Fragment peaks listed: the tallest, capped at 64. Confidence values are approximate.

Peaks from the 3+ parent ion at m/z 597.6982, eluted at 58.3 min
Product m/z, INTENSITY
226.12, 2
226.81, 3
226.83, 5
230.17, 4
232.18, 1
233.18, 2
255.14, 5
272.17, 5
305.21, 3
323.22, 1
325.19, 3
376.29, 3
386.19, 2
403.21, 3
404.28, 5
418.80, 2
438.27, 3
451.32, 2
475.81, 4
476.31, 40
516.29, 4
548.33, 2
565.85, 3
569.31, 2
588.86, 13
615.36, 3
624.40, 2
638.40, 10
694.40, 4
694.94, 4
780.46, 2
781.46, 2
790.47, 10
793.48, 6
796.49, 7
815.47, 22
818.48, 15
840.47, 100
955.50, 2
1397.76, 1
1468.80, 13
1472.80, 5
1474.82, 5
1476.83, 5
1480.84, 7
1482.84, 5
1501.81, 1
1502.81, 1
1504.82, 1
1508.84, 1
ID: [TMTpro]-VK[TMTpro]DPQVIMPR (almost certain)
Modified residues: a TMTpro tag on the N-terminus and a TMTpro tag on K2
Elemental formula: C68[13C]14H141N17[15N]4O20S
Theoretical neutral mass: 1790.0734 Da
Precursor mass error: -0.3 ppm
Intensity explained: 62%
Bonds covered: 7 of 9
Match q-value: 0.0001
Measured neutral mass: 1790.073 Da
Identified fragments: 226.12 -> internal-PQ, 255.14 -> y2-NH3, 272.17 -> y2, 305.21 -> tag ion, 325.19 -> internal-PQV, 376.29 -> a1, 386.19 -> y3-NH3, 403.21 -> y3, 404.28 -> b1, 418.80 -> b2++, 438.27 -> internal-PQVI, 476.31 -> b3++, 516.29 -> y4, 548.33 -> internal-K[TMTpro]D, 569.31 -> internal-PQVIM, 588.86 -> b5++, 615.36 -> y5, 638.40 -> b6++, 694.40 -> y9++, 694.94 -> b7++, 840.47 -> y7, 955.50 -> y8

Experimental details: Proteolytic enzyme: trypsin. Instrument: Orbitrap Fusion Lumos.